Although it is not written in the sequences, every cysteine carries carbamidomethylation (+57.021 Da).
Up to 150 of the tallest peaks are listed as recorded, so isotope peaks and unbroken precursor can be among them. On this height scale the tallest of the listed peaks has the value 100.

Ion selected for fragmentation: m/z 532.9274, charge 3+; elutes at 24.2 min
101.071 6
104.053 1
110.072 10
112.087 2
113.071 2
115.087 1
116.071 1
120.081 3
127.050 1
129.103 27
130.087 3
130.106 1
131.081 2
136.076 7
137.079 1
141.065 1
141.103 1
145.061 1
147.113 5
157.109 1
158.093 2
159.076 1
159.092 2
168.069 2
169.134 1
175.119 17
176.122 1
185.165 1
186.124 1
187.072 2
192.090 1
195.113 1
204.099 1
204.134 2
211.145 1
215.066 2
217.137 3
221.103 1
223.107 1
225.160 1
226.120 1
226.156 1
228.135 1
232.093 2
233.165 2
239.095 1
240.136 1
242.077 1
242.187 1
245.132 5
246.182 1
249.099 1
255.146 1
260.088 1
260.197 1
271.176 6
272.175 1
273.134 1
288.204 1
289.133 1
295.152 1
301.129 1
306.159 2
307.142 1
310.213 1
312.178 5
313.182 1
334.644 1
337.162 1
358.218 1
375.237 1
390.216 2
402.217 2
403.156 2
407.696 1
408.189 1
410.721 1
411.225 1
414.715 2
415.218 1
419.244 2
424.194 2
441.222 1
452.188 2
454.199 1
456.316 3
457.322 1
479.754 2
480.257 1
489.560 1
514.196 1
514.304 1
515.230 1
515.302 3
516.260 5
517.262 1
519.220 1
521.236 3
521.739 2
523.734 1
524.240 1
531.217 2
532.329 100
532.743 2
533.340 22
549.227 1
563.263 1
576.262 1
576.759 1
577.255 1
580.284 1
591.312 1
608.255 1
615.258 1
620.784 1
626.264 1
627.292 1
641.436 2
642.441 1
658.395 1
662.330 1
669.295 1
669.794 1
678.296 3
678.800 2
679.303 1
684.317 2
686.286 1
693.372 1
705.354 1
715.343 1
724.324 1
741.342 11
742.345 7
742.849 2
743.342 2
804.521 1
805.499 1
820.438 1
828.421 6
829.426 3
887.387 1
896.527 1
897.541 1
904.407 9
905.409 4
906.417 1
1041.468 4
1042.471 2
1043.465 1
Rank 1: LKDAQHYGGWEHR (firm, 99%)
Mods: none | Elemental formula: C71H101N23O20 | Calculated monoisotopic mass: 1595.7593 Da | Precursor error: +0.7 ppm | Intensity explained: 30% | Bonds covered: 9 of 12 | Source protein: Neutral alpha-glucosidase AB (GANAB, Q14697) | Protein positions: 557-569 | Species: Homo sapiens
Annotated peaks:
  175.119 y1
  741.342 y6
  110.072 H immonium
  904.407 y7
  136.076 Y immonium
  742.345 y6 isotope
  101.071 Q immonium
  312.178 y2
  1041.468 y8
  905.409 y7 isotope
  678.296 y11^2
  521.236 y8^2
  158.093 y1-17
  1042.471 y8 isotope
  678.800 y11^2 isotope
  684.317 y5
  452.188 internal-DAQH
  112.087 R-17 immonium
  159.092 W immonium
  424.194 y3-17
  743.342 y6 2nd isotope
  521.739 y8^2 isotope
  620.784 y10^2
  576.759 y9-18^2 isotope
  301.129 internal-GGW
  576.262 y9-18^2
  693.372 b6
  906.417 y7 2nd isotope
  441.222 y3
  577.255 y9-18^2 2nd isotope
  679.303 y11^2 2nd isotope
  242.187 b2
  176.122 y1 isotope
  157.109 y1-18
  337.162 internal-AQH
  1043.465 y8 2nd isotope
  313.182 y2 isotope
  724.324 y6-17
  137.079 Y immonium isotope
  887.387 y7-17
  295.152 y2-17
  225.160 b2-17
  669.295 y11-18^2

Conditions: The sample was prepared from Homo sapiens. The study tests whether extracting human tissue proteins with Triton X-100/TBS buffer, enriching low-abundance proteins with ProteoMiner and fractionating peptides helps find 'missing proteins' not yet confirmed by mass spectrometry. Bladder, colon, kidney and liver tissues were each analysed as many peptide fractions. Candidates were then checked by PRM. Sample details: material: liver tissue; method: LC-MS/MS, Q Exactive HF. Precursor fragmentation: HCD.